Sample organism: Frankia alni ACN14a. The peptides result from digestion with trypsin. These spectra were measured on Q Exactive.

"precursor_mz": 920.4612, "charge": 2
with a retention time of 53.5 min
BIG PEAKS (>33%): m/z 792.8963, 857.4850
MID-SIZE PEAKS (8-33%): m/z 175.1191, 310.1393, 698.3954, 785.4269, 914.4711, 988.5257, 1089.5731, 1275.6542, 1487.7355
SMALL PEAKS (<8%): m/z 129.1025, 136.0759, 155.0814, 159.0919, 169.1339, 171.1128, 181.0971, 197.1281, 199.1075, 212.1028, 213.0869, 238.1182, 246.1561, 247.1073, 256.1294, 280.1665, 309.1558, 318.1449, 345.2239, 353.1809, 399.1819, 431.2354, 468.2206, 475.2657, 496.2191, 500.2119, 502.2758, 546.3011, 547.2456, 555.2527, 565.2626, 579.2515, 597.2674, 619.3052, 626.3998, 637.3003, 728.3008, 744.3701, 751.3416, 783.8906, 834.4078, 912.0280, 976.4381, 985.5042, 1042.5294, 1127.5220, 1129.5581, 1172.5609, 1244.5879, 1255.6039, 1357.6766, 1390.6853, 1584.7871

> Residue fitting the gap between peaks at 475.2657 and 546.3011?
The interval measures 71.0354 and matches alanine (A), residue mass 71.0371.

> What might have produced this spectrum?
1. PGTPPDWTMPTLAGGSVR, probability 0.99

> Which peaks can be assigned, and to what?
- 155.0814: b2
- 159.0919: imm. W
- 171.1128: int(TP-CO)
- 175.1191: y1
- 181.0971: int(TP-H2O)
- 199.1075: int(TP)
- 213.0869: int(PD)
- 238.1182: b3-H2O
- 256.1294: b3
- 310.1393: int(PPD)
- 353.1809: b4
- 475.2657: y5
- 496.2191: int(PPDW)
- 500.2119: int(PDWT)
- 546.3011: y6
- 565.2626: b6
- 597.2674: int(PPDWT)
- 744.3701: y14^2+
- 751.3416: b7
- 783.8906: y15-H2O^2+
- 792.8963: y15^2+
- 834.4078: y16-H2O^2+
- 857.4850: y9
- 988.5257: y10
- 1089.5731: y11
- 1275.6542: y12
- 1390.6853: y13
- 1487.7355: y14
- 1584.7871: y15